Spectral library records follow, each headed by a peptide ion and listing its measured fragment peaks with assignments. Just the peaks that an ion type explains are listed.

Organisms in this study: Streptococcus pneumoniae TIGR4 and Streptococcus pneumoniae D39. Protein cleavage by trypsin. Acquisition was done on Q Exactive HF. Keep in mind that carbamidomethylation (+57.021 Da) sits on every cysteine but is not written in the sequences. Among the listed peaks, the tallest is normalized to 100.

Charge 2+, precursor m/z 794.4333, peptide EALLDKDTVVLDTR
183.076 [10%] (b2-H2O)
201.087 [37%] (b2)
276.166 [100%] (y2)
314.172 [21%] (b3)
786.429 [10%] (y7-NH3)
803.448 [25%] (y7)
918.494 [34%] (y8)
1046.584 [17%] (y9)
1161.606 [26%] (y10)
1274.706 [14%] (y11)
Confidence: 0.99